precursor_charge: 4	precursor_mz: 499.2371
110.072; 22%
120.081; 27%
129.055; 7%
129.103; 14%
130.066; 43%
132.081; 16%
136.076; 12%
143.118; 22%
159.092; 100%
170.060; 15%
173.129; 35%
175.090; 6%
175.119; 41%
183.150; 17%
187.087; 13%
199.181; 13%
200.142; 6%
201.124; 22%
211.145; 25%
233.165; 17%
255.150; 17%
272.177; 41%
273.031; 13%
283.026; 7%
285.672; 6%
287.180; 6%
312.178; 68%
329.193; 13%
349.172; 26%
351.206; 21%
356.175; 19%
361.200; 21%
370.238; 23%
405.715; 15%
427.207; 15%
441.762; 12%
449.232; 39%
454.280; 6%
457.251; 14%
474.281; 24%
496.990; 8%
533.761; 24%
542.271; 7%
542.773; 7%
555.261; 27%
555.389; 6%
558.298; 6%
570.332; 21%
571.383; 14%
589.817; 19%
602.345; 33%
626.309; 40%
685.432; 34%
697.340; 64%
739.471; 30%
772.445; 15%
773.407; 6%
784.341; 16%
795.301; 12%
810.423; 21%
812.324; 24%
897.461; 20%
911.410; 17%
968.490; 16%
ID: NSTHEGWVWSLAAQDHR
Conf.: secure
Mods: none; Share of listed intensity explained: 48%; Cleavages seen: 10 of 16; Source protein: F-box/WD repeat-containing protein 9 (FBXW9, Q5XUX1); Protein positions: 222-238; Species: Homo sapiens; Precursor neutral mass: 1992.919 Da; Order taken from the database: N1-W7
Peak labels: 110.072 is immonium H, 159.092 is immonium W, 173.129 is internal SL-CO, 175.119 is y1, 201.124 is internal SL, 312.178 is y2, 349.172 is y6(2+), 405.715 is y7(2+), 427.207 is y3, 449.232 is y8(2+), 533.761 is y9-NH3(2+), 542.271 is y9(2+), 542.773 is y9(2+)+i, 555.261 is y4, 626.309 is y5, 697.340 is y6, 784.341 is a7, 795.301 is b7-NH3, 810.423 is y7, 812.324 is b7, 897.461 is y8, 911.410 is b8

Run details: The sample derives from Homo sapiens. Proteins were cut into peptides with trypsin. Fragmentation was carried out by HCD.